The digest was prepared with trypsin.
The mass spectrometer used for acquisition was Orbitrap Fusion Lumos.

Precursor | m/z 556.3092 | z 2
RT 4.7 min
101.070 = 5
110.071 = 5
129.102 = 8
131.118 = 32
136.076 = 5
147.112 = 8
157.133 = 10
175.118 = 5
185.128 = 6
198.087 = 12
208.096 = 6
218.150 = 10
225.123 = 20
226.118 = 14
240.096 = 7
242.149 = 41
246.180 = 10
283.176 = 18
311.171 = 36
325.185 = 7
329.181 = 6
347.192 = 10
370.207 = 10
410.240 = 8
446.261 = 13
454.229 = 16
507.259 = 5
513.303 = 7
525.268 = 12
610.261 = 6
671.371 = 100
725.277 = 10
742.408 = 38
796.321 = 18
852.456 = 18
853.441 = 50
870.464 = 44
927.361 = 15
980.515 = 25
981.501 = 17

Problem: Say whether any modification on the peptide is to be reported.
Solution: No, nothing to report.

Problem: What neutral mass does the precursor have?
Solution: 1110.604 Da, where the mass equals 2 times (m/z − 1.00728).

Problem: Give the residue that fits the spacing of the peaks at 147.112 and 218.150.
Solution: A residue mass of 71.037, that of alanine (A), matches the observed gap of 71.038.

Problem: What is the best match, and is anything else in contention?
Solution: LQQAPQVEAK
Certainty: 0.99

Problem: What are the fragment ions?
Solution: imm(Q) 101.070, y1-H2O+ 129.102, y1+ 147.112, y2+ 218.150, b2-NH3+ 225.123, PQ internal 226.118, b2+ 242.149, PQV internal 325.185, y3-H2O+ 329.181, y3+ 347.192, b3+ 370.207, y4+ 446.261, PQVE internal 454.229, PQVEA internal 525.268, y6+ 671.371, y7+ 742.408, y8-H2O+ 852.456, y8-NH3+ 853.441, y8+ 870.464, y9-H2O+ 980.515, y9-NH3+ 981.501

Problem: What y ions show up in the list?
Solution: y1, y2, y3, y4, y6, y7 and y8.

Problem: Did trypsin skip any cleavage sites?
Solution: Missed cleavages: none.